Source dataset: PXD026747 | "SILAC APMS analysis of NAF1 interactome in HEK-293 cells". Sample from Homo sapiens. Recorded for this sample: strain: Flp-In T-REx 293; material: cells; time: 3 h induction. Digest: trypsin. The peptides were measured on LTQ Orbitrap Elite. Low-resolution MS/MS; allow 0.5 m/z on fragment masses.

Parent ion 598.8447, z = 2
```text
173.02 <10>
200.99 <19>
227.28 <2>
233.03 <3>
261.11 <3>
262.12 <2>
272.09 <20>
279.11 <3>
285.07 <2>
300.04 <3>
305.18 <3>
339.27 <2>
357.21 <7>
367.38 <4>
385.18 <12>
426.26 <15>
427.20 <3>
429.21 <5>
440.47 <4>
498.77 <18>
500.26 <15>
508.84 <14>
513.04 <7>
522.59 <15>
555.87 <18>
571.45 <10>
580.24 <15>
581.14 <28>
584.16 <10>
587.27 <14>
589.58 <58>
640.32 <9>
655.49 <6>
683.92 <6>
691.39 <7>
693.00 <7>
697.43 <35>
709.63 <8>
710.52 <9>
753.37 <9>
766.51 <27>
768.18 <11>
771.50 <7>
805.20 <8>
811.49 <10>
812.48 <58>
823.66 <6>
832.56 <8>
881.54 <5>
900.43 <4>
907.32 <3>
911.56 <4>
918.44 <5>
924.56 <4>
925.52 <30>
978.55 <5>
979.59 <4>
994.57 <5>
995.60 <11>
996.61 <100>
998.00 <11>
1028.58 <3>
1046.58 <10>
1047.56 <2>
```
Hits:
  TVALDGTLFQK[Label:2H(4)], 0.99
PTMs: a SILAC label on K11
Formula: C54H85[2H]4N13O17
Mass error: -0.2 ppm
Protein's organism: Homo sapiens
Order not fixed by the main ion series: T1-V2, G6-L8
Peak labels: 173.02 = a2; 200.99 = b2; 261.11 = y2-H2O; 272.09 = b3; 279.11 = y2; 357.21 = a4; 385.18 = b4; 426.26 = y3; 427.20 = y3 M+1; 498.77 = y9(2+); 500.26 = b5; 589.58 = prec-H2O(2+); 640.32 = y5 or b7-H2O; 697.43 = y6; 753.37 = b8-H2O; 771.50 = b8; 812.48 = y7; 900.43 = b9-H2O; 918.44 = b9; 925.52 = y8; 978.55 = y9-H2O; 996.61 = y9; 1028.58 = b10-H2O; 1046.58 = b10; 1047.56 = b10 M+1